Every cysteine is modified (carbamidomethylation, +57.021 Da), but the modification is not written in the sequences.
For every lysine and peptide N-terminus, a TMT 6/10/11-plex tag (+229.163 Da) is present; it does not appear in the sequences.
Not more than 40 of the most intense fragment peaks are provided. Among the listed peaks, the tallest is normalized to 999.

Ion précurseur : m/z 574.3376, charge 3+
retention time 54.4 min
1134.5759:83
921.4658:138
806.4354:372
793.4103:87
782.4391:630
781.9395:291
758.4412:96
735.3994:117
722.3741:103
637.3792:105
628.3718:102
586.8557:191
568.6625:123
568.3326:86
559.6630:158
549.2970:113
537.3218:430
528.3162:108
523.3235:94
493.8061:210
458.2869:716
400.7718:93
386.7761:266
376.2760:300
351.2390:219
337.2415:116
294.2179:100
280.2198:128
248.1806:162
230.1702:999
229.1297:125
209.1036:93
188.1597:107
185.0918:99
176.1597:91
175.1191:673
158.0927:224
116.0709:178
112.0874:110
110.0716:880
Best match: KNVDASVTTTAR
Est. probability: 0.99
Modifications: only the fixed ones
Bonds covered: 9 of 11
From protein: Apolipoprotein B (APOB, E1BNR0)
Taxon: Bos taurus
Observed mass: 1719.991 Da
Residues whose order the peaks leave open: T9-A11
Ions assigned: 112.0874 -> immonium R-NH3 | 158.0927 -> y1-NH3 | 175.1191 -> y1 | 229.1297 -> y2-NH3 | 230.1702 -> whole tag | 294.2179 -> b1++ | 351.2390 -> b2++ | 400.7718 -> b3++ | 458.2869 -> b4++ | 493.8061 -> b5++ | 528.3162 -> b6-H2O++ | 537.3218 -> b6++ | 549.2970 -> y5 | 568.3326 -> p-H2O+++ | 568.6625 -> p-NH3+++ | 586.8557 -> b7++ | 628.3718 -> b8-H2O++ | 637.3792 -> b8++ | 735.3994 -> y7 | 806.4354 -> y8 | 921.4658 -> y9 | 1134.5759 -> y11

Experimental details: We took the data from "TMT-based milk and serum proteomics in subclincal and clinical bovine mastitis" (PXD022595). Sampled organism(s): Bos taurus. The sample: material: serum. The peptides come from proteins digested with trypsin. Instrument of acquisition: Q Exactive.